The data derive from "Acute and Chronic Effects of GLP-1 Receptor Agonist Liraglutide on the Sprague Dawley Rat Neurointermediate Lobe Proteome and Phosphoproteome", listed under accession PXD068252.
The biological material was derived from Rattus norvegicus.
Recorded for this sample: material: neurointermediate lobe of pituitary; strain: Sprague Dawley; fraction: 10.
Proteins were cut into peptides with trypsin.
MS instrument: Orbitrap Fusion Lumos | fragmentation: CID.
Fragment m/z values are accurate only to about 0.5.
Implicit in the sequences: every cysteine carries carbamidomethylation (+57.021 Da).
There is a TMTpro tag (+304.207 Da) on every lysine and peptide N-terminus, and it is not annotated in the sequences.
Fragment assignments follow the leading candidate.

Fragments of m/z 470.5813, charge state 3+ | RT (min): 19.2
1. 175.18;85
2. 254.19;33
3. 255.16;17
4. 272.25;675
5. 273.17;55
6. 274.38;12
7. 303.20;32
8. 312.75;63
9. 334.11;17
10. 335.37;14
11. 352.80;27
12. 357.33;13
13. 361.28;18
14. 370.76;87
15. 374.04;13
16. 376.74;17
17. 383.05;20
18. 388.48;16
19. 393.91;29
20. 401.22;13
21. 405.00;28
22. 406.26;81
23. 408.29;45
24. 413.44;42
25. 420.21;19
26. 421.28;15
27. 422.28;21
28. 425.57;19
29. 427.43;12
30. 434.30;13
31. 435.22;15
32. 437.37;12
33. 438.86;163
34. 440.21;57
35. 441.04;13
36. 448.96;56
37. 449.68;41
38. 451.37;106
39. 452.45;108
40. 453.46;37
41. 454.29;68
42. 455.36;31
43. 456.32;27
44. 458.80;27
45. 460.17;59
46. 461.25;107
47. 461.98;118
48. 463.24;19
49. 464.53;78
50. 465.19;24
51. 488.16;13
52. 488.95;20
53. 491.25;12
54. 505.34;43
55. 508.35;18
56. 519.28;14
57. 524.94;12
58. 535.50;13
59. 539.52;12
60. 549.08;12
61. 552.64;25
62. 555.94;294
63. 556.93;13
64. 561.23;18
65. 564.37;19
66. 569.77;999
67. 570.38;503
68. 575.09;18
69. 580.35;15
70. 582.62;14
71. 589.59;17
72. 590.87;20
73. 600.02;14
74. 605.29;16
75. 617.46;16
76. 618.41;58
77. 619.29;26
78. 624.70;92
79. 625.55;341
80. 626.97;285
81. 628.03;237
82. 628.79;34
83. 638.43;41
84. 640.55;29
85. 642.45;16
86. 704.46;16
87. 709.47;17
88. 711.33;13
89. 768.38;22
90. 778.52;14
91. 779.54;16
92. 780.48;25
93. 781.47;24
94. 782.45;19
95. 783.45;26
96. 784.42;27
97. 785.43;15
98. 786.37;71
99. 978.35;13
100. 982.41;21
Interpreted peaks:
175.18: y1
254.19: y2-H2O
272.25: y2
312.75: b2 2+
393.91: y7 2+
505.34: b6 2+
569.77: b7 2+
768.38: y7-H2O
786.37: y7
Shortlist:
- YRPAGCEPR (prob. 98%)
Error: +1.0 ppm
Share of listed intensity explained: 32%
Bond coverage: 4 of 8
Protein match: Beta-1,4-galactosyltransferase 3 (B4galt3, Q6P768)